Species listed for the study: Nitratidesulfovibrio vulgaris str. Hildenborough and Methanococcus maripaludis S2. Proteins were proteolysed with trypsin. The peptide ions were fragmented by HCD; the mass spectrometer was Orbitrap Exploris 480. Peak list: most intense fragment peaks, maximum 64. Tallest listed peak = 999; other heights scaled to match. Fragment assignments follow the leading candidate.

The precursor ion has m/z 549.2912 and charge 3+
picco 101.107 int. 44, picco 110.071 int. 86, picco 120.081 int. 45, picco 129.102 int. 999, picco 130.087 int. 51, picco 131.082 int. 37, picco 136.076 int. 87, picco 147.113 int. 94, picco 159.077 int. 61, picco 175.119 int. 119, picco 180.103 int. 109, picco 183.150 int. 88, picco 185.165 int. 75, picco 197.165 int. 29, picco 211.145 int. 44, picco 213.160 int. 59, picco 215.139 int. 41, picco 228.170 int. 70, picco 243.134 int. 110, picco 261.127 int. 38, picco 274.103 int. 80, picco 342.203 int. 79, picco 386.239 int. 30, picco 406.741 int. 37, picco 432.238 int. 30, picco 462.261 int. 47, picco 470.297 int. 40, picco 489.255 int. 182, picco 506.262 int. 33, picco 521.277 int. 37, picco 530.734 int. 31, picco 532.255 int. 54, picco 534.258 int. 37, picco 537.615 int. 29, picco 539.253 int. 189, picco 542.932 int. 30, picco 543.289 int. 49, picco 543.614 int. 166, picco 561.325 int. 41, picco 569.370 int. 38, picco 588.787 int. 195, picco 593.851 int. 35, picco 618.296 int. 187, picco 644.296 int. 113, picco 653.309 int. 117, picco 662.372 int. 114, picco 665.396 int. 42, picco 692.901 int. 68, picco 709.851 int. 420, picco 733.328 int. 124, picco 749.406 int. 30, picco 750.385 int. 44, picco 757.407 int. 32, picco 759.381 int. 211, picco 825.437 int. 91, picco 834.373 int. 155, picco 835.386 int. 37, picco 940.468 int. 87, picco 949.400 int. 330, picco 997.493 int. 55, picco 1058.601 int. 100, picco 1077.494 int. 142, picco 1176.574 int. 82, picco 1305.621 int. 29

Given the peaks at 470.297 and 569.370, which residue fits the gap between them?
The residue mass of valine (V) is 99.068, which matches the gap of 99.073.

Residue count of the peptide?
It contains 14 residues.

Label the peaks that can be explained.
175.119 -> y1 +R; 432.238 -> y3 +WA; 489.255 -> y4 +G; 618.296 -> y5 +E; 733.328 -> y6 +D; 834.373 -> y7 +T; 949.400 -> y8 +D; 1077.494 -> y9 +K; 539.253 -> y9++; 1176.574 -> y10 +V; 588.787 -> y10++; 1305.621 -> y11 +E; 653.309 -> y11++; 709.851 -> y12++ +I; 759.381 -> y13++ +V; 228.170 -> b2 +KV; 470.297 -> b4 +IE; 569.370 -> b5 +V; 406.741 -> b7++ +KD; 530.734 -> y9-NH3++; 644.296 -> y11-H2O++; 750.385 -> y13-H2O++; 211.145 -> b2-NH3; 506.262 -> b9-NH3++; 101.107 -> a1; 543.289 -> prec-H2O+++; 543.614 -> prec-NH3+++; 185.165 -> internal VI-CO; 213.160 -> internal VI; 215.139 -> internal IE-CO; 243.134 -> internal IE; 342.203 -> internal VIE

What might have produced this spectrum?
KVIEVKDTDEGWAR (very high)

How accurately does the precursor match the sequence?
The error is +2.8 ppm relative to the theoretical m/z of 549.2897.

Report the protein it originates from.
Hydrogenase expression/formation protein related (MMP0291, Q6M0H9, Methanococcus maripaludis), residues 27 to 40.

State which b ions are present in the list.
b2, b4, b5 and b7.

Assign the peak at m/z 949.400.
The identity of the m/z 949.400 peak is y8: the last 8 residues (DTDEGWAR), charge 1+.